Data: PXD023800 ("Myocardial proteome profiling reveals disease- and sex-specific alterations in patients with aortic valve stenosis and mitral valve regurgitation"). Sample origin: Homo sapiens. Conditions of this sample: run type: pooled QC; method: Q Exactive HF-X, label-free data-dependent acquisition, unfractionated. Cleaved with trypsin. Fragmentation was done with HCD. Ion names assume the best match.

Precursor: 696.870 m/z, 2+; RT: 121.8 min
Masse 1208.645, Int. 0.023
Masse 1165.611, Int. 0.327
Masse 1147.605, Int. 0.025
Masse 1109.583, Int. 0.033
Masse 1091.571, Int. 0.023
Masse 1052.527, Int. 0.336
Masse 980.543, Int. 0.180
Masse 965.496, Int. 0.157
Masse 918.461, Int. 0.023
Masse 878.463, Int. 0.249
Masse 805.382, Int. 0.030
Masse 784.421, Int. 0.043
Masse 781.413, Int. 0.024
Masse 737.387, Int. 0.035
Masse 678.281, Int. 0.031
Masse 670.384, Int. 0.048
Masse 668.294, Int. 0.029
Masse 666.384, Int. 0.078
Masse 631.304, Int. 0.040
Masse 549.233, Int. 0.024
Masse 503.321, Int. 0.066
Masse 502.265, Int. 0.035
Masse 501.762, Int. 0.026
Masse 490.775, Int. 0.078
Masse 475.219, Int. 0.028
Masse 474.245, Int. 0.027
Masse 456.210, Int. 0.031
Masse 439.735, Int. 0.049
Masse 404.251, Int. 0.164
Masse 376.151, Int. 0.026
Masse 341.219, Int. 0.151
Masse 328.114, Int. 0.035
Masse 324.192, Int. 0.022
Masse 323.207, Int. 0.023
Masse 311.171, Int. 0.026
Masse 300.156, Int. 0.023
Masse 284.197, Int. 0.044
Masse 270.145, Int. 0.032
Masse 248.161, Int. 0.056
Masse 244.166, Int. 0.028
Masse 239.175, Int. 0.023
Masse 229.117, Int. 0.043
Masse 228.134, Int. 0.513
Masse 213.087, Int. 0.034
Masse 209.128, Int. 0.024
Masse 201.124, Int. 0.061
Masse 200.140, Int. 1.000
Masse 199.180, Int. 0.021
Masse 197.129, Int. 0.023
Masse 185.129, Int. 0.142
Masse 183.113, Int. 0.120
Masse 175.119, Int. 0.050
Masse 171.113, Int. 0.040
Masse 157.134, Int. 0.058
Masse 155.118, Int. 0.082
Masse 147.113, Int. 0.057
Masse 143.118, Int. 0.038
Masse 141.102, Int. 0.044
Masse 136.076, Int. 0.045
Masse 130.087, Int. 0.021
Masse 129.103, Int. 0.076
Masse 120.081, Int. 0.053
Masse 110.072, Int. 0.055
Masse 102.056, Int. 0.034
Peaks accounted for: a2 (200.14) | b2 (228.13) | y10 (1052.53) | y11 (1165.61) | y8 (878.46) | y4 (404.25) | y9 (965.50) | b3 (341.22) | int(LS-H2O) (183.11) | y6 (666.38) | y1-H2O (129.10) | y5 (503.32) | int(LS) (201.12) | y1 (147.11) | y2 (248.16) | y8²⁺ (439.74) | imm(Y) (136.08) | int(PD) (213.09) | int(PDYV) (475.22) | y9-H2O²⁺ (474.25) | int(PDY) (376.15) | y11-H2O (1147.61) | y7 (781.41) | b3-H2O (323.21) | b3-NH3 (324.19) | y1-NH3 (130.09)
Candidates:
#1 NILSSPDYVGVTK (99%)
Chemical formula: C62H101N15O21; Calculated monoisotopic mass: 1391.7296 Da; Matched intensity: 69%; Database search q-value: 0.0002; Protein: Laminin subunit alpha-2 (LAMA2, P24043); Protein positions: 2507-2519; Species: Homo sapiens; Measured neutral mass: 1391.725 Da; Cleavage: one end was not made by the enzyme; Order not shown by the fragments: N1-I2, G10-V11